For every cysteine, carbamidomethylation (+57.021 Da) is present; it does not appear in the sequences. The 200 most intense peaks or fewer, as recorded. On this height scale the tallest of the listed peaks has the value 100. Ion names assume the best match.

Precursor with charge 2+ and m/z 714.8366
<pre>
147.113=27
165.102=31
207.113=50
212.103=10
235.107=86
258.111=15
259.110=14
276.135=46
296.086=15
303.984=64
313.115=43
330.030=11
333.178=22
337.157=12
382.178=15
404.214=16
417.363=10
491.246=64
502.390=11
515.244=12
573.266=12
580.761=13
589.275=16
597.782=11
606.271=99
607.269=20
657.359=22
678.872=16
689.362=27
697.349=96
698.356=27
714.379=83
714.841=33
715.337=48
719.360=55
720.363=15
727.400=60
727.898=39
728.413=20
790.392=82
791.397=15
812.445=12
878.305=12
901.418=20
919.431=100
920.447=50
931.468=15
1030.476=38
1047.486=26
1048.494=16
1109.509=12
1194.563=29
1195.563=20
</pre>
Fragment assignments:
147.113: y1
333.178: y3
404.214: y4
491.246: y5
606.271: y6
719.360: y7
790.392: y8
919.431: y9
1047.486: y10
1194.563: y11
597.782: y11(2+)
235.107: b2
382.178: b3
901.418: y9-H2O
1030.476: y10-NH3
515.244: y10-H2O(2+)
589.275: y11-NH3(2+)
207.113: a2
276.135: FQ internal
607.269: y6 13C
720.363: y7 13C
791.397: y8 13C
1048.494: y10 13C
1195.563: y11 13C
First choice: YAFQEALN(deam)SAGEK
Assignment confidence: 0.99
Modifications: deamidation on N8
Theoretical neutral mass: 1427.6569 Da
Precursor error: +1.2 ppm
Explained intensity: 52%
Bonds covered: 10 of 12
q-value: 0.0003
Precursor neutral mass: 1427.659 Da

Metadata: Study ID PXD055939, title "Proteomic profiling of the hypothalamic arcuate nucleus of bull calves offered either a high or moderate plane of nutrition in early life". The sample was prepared from Bos taurus. Experimental condition: material: hypothalamic arcuate nucleus. Proteolysis was carried out with trypsin. Fragmentation by HCD; spectra measured on Q Exactive HF.